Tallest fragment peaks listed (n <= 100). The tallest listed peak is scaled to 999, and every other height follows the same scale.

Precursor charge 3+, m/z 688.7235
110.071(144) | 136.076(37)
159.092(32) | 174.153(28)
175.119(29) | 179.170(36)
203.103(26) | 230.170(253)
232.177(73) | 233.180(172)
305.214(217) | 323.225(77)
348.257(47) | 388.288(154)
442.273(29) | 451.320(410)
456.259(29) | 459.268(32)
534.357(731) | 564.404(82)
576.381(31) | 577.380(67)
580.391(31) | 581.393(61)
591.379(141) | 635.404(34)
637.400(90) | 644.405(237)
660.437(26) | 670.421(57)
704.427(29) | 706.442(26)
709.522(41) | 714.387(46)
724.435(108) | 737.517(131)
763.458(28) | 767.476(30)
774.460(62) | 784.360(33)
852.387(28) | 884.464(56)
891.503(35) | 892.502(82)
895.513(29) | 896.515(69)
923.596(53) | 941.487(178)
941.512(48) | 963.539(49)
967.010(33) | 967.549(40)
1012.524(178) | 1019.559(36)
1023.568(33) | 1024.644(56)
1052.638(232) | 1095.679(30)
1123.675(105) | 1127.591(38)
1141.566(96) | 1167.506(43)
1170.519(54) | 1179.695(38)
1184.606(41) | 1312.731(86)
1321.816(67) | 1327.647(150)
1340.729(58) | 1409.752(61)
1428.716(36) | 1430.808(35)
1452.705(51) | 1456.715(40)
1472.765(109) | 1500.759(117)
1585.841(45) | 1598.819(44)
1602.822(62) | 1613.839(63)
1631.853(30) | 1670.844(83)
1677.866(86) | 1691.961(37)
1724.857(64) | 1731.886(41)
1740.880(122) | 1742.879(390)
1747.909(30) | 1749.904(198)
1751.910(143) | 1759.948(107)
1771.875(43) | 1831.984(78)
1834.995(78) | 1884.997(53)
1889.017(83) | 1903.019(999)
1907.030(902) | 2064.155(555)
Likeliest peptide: (+304.21)-K(+304.21)WEAGC(+57.02)C(+57.02)LK(+304.21) (0.99)
Mods: a TMTpro tag on the N-terminus, a TMTpro tag on K1, carbamidomethylation on C6, carbamidomethylation on C7 and a TMTpro tag on K9; Elemental formula: C73[13C]21H153N17[15N]6O23S2; Calculated monoisotopic mass: 2063.1478 Da; Precursor error: +0.4 ppm; Matched intensity: 30%; Bond coverage: 8 of 8; Neutral mass: 2063.149 Da
Peaks accounted for: 2064.155: precursor; 451.320: y1; 1052.638: b3; 305.214: tag ion; 941.487: y5; 1012.524: y6; 1327.647: y8; 737.517: b1; 1500.759: b7; 1472.765: a7; 724.435: y3; 1123.675: b4; 1141.566: y7; 1312.731: a6; 564.404: y2; 1613.839: b8; 1340.729: b6; 1024.644: a3; 884.464: y4; 923.596: b2; 1585.841: a8; 709.522: a1; 159.092: immonium W; 1095.679: a4

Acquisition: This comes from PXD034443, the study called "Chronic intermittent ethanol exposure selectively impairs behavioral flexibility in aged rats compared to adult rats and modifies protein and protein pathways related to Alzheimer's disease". Organism of origin: Rattus norvegicus. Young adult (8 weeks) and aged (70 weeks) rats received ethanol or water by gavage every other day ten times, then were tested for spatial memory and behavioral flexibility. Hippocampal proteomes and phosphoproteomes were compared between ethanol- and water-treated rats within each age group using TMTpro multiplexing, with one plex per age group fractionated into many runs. Experimental condition: material: hippocampus; time: aged (70 weeks old at start); tmt mix: ethanol gavage and water gavage rats; fraction: 15. Digestion: trypsin. The instrument used was Q Exactive HF.